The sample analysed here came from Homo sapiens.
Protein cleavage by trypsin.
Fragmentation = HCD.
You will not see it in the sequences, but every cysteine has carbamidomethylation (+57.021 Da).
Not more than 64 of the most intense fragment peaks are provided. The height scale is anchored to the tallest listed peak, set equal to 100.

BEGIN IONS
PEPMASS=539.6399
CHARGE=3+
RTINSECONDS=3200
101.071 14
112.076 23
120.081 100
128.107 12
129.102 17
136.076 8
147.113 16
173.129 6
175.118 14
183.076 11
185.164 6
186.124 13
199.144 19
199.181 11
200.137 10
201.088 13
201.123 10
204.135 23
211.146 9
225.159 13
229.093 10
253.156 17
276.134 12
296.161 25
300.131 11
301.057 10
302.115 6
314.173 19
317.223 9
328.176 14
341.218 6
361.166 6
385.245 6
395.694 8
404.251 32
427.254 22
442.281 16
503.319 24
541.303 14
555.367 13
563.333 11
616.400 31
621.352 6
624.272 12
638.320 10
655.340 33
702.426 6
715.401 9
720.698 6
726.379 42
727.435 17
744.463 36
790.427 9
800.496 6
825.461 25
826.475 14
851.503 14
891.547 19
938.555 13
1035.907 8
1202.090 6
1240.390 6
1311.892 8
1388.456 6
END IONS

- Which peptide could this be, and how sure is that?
  1) (+42.01)-ASLINNAFQLVSIGK (near certain)

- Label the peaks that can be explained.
  immonium F = 120.081; b7 = 726.379; y7 = 744.463; b6 = 655.340; y4 = 404.251; y6 = 616.400; b3-H2O = 296.161; y5 = 503.319; y2 = 204.135; b4 = 427.254; b3 = 314.173; y8 = 891.547; y1-H2O = 129.102; y7-NH3 = 727.435; y1 = 147.113; b5 = 541.303; immonium Q = 101.071; y2-H2O = 186.124; b2 = 201.088; int(FQ) = 276.134; b2-H2O = 183.076; int(NNA) = 300.131; int(SL) = 201.123; int(NN) = 229.093; b6-NH3 = 638.320; y3 = 317.223; int(SL-CO) = 173.129; int(LIN) = 341.218

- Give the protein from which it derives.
  Endoplasmic reticulum aminopeptidase 1 (ERAP1, Q9NZ08), residues 637 to 651.

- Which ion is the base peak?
  Ion: immonium F. m/z: 120.081. Corresponds to the immonium ion of phenylalanine.

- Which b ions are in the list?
  b2, b3, b4, b5, b6 and b7.

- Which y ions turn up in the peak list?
  y1, y2, y3, y4, y5, y6, y7 and y8.